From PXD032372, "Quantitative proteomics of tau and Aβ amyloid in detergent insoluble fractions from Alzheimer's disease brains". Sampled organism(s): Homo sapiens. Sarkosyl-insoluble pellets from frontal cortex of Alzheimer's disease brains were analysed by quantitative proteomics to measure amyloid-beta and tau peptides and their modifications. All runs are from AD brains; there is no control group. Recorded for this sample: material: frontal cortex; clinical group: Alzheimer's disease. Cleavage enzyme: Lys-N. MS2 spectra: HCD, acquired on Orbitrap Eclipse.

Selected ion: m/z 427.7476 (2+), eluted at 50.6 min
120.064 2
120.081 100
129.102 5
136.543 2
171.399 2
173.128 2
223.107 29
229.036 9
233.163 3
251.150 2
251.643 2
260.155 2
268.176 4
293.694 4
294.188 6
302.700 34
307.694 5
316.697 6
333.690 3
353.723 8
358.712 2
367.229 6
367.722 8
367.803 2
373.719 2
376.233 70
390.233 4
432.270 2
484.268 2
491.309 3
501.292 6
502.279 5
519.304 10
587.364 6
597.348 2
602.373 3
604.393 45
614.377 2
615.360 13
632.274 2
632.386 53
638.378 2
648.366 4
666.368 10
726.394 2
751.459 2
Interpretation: KRFSLFG (prob. 99%)
Calculated monoisotopic mass: 853.4810 Da
Explained intensity: 59%
Protein: Spectrin beta chain, non-erythrocytic 1 (SPTBN1, Q01082)
Residues: 2355-2361
Measured neutral mass: 853.481 Da
Peak labels: 120.081: immonium F, 223.107: y2, 251.150: b4-H2O 2+, 251.643: b4-NH3 2+, 260.155: b4 2+, 268.176: b2-NH3, 307.694: b5-H2O 2+, 316.697: b5 2+, 390.233: b6 2+, 432.270: b3, 491.309: a4, 501.292: b4-H2O, 502.279: b4-NH3, 519.304: b4, 604.393: a5, 614.377: b5-H2O, 615.360: b5-NH3, 632.386: b5, 726.394: y6